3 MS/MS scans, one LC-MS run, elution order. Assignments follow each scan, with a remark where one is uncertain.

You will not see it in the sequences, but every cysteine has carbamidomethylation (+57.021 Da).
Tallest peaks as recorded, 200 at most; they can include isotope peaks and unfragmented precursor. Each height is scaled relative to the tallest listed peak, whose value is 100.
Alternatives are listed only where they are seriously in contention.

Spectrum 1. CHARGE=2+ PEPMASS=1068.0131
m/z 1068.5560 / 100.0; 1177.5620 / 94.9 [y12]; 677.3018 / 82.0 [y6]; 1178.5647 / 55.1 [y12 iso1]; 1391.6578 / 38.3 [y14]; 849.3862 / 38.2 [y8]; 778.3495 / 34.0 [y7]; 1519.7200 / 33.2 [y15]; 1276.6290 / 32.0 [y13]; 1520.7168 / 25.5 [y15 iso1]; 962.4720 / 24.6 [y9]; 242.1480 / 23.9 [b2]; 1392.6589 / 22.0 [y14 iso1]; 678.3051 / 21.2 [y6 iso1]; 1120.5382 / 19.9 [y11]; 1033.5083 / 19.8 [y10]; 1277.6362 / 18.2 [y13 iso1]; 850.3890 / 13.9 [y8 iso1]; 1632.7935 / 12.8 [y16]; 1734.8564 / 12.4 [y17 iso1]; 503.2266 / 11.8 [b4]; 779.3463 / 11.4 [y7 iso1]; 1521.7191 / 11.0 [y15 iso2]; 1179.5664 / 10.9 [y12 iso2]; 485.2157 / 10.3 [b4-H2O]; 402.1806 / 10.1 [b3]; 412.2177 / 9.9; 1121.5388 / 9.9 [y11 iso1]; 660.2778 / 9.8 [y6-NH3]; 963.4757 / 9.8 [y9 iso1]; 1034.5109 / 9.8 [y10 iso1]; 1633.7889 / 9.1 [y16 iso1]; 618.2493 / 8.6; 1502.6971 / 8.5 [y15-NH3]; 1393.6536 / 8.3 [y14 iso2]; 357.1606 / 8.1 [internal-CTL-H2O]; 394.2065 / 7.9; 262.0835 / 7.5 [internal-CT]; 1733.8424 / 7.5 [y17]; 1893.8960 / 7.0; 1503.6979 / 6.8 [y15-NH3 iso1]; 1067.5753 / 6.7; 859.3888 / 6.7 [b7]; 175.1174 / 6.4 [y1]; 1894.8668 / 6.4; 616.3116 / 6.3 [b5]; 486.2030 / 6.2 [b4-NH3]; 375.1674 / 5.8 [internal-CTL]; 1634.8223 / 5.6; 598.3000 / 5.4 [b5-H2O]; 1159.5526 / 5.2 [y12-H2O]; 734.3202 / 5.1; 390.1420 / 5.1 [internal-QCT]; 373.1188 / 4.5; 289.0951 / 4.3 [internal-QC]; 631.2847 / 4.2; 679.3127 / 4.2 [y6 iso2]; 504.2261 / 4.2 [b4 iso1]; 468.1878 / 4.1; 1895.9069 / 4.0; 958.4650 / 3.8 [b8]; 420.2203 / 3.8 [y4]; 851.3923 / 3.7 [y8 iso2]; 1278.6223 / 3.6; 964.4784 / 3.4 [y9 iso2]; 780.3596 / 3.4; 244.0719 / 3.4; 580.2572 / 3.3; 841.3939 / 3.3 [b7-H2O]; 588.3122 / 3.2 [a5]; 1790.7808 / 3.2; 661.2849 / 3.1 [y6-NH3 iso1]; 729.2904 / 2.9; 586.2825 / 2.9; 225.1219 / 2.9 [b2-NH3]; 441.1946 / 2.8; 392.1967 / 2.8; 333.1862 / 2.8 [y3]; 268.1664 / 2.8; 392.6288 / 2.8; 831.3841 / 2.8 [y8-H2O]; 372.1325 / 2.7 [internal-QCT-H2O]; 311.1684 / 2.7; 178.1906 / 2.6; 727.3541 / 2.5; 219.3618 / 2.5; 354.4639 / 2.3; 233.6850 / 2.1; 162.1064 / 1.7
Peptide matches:
  IQCTLQDVGSALATPCSSAR - 99%
Modifications: only the fixed ones | Calculated monoisotopic mass: 2134.0147 Da | Mass error: -1.4 ppm | Share of listed intensity explained: 80% | Bond coverage: 16 of 19

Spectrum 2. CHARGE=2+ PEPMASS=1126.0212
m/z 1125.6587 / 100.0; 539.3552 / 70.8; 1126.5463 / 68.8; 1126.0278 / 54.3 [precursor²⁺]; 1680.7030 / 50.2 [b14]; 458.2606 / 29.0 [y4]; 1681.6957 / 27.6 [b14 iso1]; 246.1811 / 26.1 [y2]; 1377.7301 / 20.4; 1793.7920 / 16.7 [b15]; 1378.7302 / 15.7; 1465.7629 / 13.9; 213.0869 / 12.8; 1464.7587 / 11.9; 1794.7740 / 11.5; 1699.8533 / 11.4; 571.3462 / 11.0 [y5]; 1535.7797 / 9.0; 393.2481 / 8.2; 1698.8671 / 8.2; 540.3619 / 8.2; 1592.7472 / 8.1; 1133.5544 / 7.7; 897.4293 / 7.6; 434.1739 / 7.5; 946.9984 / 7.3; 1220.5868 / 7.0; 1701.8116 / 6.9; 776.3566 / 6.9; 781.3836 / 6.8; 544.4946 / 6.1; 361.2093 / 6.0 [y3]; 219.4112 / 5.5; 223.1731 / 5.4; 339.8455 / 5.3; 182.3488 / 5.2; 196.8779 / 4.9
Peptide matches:
  YSFESIREESSYSDIPDVK - 60%

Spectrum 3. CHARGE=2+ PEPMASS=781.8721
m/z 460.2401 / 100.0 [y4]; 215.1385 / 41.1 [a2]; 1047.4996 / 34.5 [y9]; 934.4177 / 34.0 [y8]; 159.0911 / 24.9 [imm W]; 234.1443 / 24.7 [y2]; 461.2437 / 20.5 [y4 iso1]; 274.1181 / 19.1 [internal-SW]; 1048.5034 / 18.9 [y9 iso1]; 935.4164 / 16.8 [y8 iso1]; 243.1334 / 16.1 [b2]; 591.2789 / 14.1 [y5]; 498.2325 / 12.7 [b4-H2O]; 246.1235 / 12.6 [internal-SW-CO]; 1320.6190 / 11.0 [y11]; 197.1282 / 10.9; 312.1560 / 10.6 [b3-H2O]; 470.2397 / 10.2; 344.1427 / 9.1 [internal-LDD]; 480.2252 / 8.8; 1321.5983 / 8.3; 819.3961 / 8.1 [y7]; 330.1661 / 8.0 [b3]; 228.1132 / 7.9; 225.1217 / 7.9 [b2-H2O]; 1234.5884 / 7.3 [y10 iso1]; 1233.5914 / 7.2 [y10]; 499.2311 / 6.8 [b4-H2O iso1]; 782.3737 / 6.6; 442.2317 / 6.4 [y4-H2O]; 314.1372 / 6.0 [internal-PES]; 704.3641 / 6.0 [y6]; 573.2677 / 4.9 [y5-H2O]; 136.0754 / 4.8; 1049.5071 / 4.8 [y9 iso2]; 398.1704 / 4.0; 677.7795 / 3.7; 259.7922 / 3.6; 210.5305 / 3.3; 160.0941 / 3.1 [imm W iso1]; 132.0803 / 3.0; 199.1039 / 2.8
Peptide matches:
  ELSWLDDLMPESK - 99%
Modifications: none | Calculated monoisotopic mass: 1561.7334 Da | Mass error: -2.4 ppm | Share of listed intensity explained: 86% | Bond coverage: 9 of 12

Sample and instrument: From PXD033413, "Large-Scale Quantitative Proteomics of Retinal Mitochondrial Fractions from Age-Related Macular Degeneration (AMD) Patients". Origin (species): Homo sapiens. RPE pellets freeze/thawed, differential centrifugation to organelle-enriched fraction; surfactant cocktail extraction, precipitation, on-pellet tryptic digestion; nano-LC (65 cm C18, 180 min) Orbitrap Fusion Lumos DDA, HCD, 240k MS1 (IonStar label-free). The sample: material: retinal pigment epithelium, organelle-enriched fraction; clinical group: no AMD (Minnesota Grading System stage 1). Protease: trypsin. Run on Orbitrap Fusion Lumos.